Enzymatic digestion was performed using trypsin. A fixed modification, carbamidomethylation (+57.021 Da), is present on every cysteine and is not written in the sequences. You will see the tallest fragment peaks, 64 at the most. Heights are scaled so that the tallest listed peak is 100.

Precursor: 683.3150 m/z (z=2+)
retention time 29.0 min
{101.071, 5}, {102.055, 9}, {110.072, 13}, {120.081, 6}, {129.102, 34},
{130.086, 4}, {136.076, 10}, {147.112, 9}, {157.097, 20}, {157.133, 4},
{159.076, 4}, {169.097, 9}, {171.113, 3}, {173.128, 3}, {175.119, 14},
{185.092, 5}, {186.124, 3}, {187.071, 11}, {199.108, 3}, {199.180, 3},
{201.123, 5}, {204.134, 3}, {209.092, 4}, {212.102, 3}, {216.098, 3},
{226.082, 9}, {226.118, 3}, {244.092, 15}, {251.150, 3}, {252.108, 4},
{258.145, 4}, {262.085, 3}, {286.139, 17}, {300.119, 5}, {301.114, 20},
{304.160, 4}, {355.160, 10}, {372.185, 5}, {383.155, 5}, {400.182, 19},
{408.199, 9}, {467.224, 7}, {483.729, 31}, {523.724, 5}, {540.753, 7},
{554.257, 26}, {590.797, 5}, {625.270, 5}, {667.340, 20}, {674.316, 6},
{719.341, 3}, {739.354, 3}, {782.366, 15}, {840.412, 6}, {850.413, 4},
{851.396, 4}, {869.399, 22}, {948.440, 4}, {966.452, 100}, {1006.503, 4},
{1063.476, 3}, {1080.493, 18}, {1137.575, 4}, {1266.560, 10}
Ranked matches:
#1 VGENPSDISYER: 99%
Mods: none | Error: -3.9 ppm | Matched intensity: 78% | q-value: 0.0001 | Order taken from the database: none
Fragment ions: 966.452 y8+; 129.102 a2+; 483.729 y8++; 554.257 y4+; 869.399 y7+; 157.097 b2+; 301.114 GEN internal; 667.340 y5+; 400.182 b4+; 1080.493 y9+; 286.139 b3+; 244.092 EN internal; 782.366 y6+; 175.119 y1+; 187.071 GE internal; 1266.560 y11+; 136.076 Imm-Y; 226.082 EN-H2O internal; 102.055 Imm-E; 467.224 y3+; 540.753 y9++; 674.316 precursor-H2O++; 372.185 a4+; 625.270 y11-NH3++; 185.092 PS internal; 300.119 PSD internal; 383.155 b4-NH3+; 201.123 IS internal; 159.076 GE-CO internal; 258.145 a3+; 304.160 y2+; 948.440 y8-H2O+; 212.102 NP internal; 216.098 EN-CO internal; 1063.476 y9-NH3+; 173.128 IS-CO internal